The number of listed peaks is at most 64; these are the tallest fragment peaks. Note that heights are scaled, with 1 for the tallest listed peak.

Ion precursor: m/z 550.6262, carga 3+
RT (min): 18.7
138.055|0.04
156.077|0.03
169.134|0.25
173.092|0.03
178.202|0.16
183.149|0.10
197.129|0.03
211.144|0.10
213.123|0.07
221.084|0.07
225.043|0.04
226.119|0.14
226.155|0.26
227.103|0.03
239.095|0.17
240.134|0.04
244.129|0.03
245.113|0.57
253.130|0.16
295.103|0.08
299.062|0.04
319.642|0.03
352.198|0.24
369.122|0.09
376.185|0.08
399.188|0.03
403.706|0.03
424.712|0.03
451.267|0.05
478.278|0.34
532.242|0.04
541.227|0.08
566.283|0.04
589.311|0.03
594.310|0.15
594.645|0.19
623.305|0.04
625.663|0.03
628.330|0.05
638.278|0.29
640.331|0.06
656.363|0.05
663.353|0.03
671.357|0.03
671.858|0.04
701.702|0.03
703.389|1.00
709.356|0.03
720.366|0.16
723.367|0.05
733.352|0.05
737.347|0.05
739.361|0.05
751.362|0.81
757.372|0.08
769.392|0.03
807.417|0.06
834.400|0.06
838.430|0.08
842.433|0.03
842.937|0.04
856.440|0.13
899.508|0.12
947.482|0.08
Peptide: IPPEEGQPVPQPKPH
Confidence: 0.98
Molecular formula: C75H116N20O22
Monoisotopic mass: 1648.8573 Da
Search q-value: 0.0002
Source protein: Glycosyltransferase (LOC112291519, A0A2K1JHW0)
Protein positions: 6-20
Precursor neutral mass: 1648.857 Da
Order not fixed by the main ion series: I1-P2, P3-E5, P8-V9, P10-Q11, P12-K13
Annotated peaks: y1 (156.077) | y2 (253.130) | y4 (478.278) | y6 (703.389) | y6^2+ (352.198) | y8 (899.508) | y13^2+ (720.366) | b2 (211.144) | b5 (566.283) | b6 (623.305) | b7 (751.362) | b9 (947.482) | y5-NH3 (589.311) | b7-H2O (733.352) | a2 (183.149) | a7 (723.367) | int(PV-CO) (169.134) | int(PV) (197.129) | int(QP) (226.119) | int(PK) (226.155) | int(PE) (227.103) | int(PQPK) (451.267) | int(PEEGQ) (541.227) | int(PPEEGQ) (638.278)

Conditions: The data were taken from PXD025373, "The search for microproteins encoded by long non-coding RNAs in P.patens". The sample analysed here came from Physcomitrium patens. Conditions of this sample: material: gametophore; extract: endogenous peptides. The analysis was done without digesting the sample with a protease. Precursors were fragmented using HCD; instrument: Q Exactive HF.